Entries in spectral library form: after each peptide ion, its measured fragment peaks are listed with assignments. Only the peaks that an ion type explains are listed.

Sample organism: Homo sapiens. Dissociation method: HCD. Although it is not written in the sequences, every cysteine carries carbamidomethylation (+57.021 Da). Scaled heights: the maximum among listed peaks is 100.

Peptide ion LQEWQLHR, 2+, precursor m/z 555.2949
175.119 (36) y1
225.124 (16) b2-NH3
242.150 (50) b2
312.179 (13) y2
371.191 (14) b3
425.262 (9) y3
489.747 (11) y7-H2O(2+)
490.244 (26) y7-NH3(2+)
553.320 (14) y4
739.400 (51) y5
868.442 (100) y6
Reliability: 0.99

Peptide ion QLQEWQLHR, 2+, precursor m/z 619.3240
175.120 (42) y1
214.156 (35) a2
224.140 (22) b2-H2O
225.123 (13) b2-NH3
242.151 (31) b2
258.109 (14) QE internal
312.180 (35) y2
353.183 (27) b3-NH3
425.263 (30) y3
481.240 (12) b4-H2O
482.223 (21) b4-NH3
499.257 (6) b4
553.324 (35) y4
610.322 (100) parent-H2O(2+)
668.307 (7) b5-NH3
739.403 (57) y5
868.442 (51) y6
996.503 (65) y7
Reliability: 0.99

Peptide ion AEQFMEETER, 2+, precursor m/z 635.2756
173.093 (27) a2
175.119 (9) y1
201.087 (45) b2
329.147 (51) b3
405.211 (23) y3
476.215 (20) b4
526.231 (70) y8-H2O(2+)
534.252 (31) y4
535.241 (32) y8(2+)
626.766 (5) parent-NH3(2+)
663.294 (62) y5
794.337 (72) y6
941.405 (100) y7
1052.444 (17) y8-NH3
1069.461 (37) y8
Reliability: 0.99

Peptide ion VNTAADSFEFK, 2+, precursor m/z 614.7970
120.081 (33) immonium F
129.102 (53) y1-H2O
130.086 (24) y1-NH3
147.113 (38) y1
155.081 (12) TA-H2O internal
173.092 (15) TA internal
186.124 (23) a2
197.092 (39) b2-NH3
198.088 (16) NT-H2O internal
214.118 (100) b2
216.097 (22) NT internal
235.108 (28) SF internal
294.181 (57) y2
297.156 (36) b3-H2O
315.165 (27) b3
368.190 (14) b4-H2O
405.212 (15) y3-H2O
423.222 (18) y3
499.235 (17) y9-H2O(2+)
556.251 (31) y10-H2O(2+)
606.286 (15) parent-NH3(2+)
657.322 (42) y5
772.349 (39) y6
843.389 (78) y7
914.425 (53) y8
1015.470 (70) y9
Reliability: 0.99

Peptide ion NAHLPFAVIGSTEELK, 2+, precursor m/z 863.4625
120.081 (10) immonium F
129.102 (6) y1-H2O
147.113 (5) y1
223.155 (14) HL-CO internal
251.150 (20) HL internal
260.197 (5) y2
305.135 (26) b3-H2O
323.146 (91) b3
408.234 (14) a4
415.234 (5) PFAV internal
419.203 (5) b4-NH3
436.230 (50) b4
528.315 (5) PFAVI internal
763.382 (13) y7
770.922 (5) y14(2+)
850.457 (5) b8
876.466 (10) y8
1046.574 (5) y10
1290.694 (100) y12
1403.768 (11) y13
Reliability: 0.99